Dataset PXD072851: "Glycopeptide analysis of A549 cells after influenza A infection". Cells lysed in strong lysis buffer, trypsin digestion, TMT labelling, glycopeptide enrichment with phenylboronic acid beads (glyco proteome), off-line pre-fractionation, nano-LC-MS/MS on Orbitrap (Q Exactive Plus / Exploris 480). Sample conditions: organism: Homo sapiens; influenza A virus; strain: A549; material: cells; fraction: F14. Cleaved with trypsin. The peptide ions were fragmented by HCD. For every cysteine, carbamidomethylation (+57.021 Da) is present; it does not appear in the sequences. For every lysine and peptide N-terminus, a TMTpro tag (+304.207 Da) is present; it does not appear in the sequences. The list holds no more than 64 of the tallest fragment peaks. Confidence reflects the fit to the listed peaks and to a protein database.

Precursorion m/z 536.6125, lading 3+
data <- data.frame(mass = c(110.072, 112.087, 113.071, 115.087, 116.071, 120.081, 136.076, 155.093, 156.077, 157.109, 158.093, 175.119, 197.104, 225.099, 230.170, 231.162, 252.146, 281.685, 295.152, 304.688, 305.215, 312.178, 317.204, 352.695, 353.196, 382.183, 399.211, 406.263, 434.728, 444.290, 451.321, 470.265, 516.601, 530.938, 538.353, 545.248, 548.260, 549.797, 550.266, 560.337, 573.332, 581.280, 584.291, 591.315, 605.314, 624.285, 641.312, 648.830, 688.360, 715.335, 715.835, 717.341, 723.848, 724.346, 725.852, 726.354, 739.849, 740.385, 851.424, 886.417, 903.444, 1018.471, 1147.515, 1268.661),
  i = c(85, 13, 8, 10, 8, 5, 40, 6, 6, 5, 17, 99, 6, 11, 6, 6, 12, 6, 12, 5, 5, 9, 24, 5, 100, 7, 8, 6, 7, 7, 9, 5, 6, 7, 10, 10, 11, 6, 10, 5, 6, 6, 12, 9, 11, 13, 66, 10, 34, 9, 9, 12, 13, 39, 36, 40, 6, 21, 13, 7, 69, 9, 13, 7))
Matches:
1) REDYVGGQSHR [near certain]
PTMs: only the fixed ones | Chemical formula: C61[13C]7H107N21[15N]2O22 | Calculated monoisotopic mass: 1606.8137 Da | Precursor mass error: +1.3 ppm | Matched intensity: 66% | Bond coverage: 9 of 10 | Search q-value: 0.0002 | Taxon: Homo sapiens | Measured neutral mass: 1606.816 Da | Order not fixed by the main ion series: G7-Q8
Assignments:
110.072 → immonium H
112.087 → immonium R-NH3
136.076 → immonium Y
157.109 → y1-H2O
158.093 → y1-NH3
175.119 → y1
197.104 → internal-SH-CO
225.099 → internal-SH
231.162 → b1++
295.152 → y2-NH3
305.215 → cleaved tag
312.178 → y2
353.196 → b3++
382.183 → y3-NH3
399.211 → y3
434.728 → b4++
530.938 → precursor-NH3+++
573.332 → b2-NH3
584.291 → y5
605.314 → b8++
624.285 → y6-NH3
641.312 → y6
648.830 → b9++
688.360 → b3-NH3
740.385 → y7
851.424 → b4-NH3
886.417 → y8-NH3
903.444 → y8
1018.471 → y9
1147.515 → y10